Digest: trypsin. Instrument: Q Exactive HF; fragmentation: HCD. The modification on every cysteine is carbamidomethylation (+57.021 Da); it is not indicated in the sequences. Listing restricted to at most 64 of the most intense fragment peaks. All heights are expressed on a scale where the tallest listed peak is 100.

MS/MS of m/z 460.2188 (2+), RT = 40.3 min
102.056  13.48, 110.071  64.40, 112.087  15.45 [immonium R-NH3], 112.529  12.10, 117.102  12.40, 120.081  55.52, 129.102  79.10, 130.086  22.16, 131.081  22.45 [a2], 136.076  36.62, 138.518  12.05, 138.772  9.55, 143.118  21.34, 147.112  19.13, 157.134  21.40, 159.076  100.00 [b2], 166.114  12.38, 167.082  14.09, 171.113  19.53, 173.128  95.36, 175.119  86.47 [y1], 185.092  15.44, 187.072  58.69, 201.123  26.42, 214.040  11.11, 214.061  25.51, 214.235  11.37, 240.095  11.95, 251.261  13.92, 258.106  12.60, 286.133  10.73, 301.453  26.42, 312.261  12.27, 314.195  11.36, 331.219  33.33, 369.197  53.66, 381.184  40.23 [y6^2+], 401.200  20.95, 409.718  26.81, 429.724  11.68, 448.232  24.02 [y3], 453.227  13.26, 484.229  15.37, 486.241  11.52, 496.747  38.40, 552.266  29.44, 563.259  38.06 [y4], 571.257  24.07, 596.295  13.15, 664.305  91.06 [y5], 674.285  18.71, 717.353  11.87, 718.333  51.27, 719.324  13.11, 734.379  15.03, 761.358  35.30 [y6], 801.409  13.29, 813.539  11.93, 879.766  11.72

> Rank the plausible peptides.
ASPTDCIR
ID confidence: secure